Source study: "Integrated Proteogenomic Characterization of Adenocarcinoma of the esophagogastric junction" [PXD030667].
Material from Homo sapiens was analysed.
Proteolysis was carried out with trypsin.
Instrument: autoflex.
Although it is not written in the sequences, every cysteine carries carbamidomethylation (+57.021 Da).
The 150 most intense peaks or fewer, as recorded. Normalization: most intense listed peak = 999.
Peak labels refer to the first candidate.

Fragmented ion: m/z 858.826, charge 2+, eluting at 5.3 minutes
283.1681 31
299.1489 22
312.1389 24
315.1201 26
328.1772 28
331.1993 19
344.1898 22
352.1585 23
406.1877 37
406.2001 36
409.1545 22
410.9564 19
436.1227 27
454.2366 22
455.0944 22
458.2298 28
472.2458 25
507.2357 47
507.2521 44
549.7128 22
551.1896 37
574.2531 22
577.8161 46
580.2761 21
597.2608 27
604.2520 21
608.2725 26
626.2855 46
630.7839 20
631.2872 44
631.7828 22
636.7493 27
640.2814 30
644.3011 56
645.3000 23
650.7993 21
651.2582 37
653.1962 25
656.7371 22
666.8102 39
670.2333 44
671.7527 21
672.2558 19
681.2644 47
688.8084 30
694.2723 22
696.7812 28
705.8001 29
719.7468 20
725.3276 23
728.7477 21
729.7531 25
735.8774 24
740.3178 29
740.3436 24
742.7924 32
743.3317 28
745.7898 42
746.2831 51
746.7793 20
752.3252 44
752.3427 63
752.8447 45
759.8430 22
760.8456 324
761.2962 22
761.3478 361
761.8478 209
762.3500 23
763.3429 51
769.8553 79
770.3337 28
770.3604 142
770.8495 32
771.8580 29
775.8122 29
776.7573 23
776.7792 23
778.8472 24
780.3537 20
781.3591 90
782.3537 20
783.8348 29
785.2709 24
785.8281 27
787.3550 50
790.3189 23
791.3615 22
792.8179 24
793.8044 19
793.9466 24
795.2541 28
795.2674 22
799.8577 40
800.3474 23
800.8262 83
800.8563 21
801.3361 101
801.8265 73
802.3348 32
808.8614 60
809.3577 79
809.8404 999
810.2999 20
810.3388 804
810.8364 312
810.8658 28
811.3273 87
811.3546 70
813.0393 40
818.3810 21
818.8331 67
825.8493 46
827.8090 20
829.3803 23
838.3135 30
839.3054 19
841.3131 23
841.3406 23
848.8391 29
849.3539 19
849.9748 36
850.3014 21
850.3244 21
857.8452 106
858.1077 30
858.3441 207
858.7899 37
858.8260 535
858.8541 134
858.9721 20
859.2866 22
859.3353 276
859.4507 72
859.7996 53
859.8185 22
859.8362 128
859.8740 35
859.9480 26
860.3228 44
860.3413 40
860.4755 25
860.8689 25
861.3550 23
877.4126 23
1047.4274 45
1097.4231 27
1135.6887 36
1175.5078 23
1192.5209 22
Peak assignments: 406.1877: y4, 507.2357: y5, 644.3011: y6, 781.3591: y7, 1047.4274: y9, 670.2333: b5, 626.2855: y6-H2O, 763.3429: y7-H2O, 1192.5209: y11-H3PO4, 636.7493: y11-H2O²⁺, 745.7898: y13-H3PO4²⁺, 653.1962: b5-NH3, 838.3135: b7-H3PO4, 719.7468: b12-NH3²⁺, 776.7573: b13-H2O²⁺, 809.8404: precursor-H3PO4²⁺, 850.3244: precursor-NH3²⁺, 858.8260: precursor²⁺, 645.3000: y6 isotope, 810.3388: precursor-H3PO4²⁺ isotope, 810.8364: precursor-H3PO4²⁺ 2nd isotope
Assignment: KMS[Phospho]QDS[Phospho]VHHTSGDK - confident, 99%
Molecular formula: C62H103N21O30P2S
Calculated mass: 1715.6376 Da
Backbone bonds with an ion: 5 of 13
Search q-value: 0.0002
Protein's organism: Homo sapiens
Observed mass: 1715.637 Da